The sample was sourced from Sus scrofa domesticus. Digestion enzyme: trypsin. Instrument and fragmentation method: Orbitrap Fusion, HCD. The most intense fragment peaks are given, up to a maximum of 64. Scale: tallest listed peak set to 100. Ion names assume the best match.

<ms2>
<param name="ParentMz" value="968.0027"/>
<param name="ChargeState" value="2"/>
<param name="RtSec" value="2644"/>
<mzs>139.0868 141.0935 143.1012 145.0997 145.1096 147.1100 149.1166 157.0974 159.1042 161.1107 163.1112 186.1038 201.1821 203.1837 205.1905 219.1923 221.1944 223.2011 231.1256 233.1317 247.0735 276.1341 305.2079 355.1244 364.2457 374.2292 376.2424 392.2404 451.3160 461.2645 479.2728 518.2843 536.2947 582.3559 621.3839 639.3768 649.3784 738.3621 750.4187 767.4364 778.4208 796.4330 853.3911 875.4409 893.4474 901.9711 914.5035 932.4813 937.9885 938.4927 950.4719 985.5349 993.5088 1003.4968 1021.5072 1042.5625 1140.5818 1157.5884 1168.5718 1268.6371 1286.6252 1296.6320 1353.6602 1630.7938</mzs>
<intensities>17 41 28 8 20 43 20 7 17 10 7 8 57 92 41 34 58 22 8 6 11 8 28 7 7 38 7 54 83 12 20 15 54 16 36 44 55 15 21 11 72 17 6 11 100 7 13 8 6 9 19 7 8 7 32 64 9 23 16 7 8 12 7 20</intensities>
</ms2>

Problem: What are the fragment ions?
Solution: 451.3160 is y1, 582.3559 is y2, 639.3768 is y3, 767.4364 is y4, 914.5035 is y5, 985.5349 is y6, 1042.5625 is y7, 1157.5884 is y8, 1286.6252 is y9, 392.2404 is b1, 479.2728 is b2, 536.2947 is b3, 649.3784 is b4, 778.4208 is b5, 893.4474 is b6, 950.4719 is b7, 1021.5072 is b8, 1168.5718 is b9, 1296.6320 is b10, 1353.6602 is b11, 461.2645 is b2-H2O, 518.2843 is b3-H2O, 875.4409 is b6-H2O, 1003.4968 is b8-H2O, 364.2457 is a1, 621.3839 is a4, 993.5088 is a8, 1140.5818 is a9, 1268.6371 is a10, 276.1341 is int FQ

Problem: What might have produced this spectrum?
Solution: (+304.21)-SSGIEN(+0.98)GAFQGMK(+304.21)
Estimated confidence: very strong
Close rivals: nothing close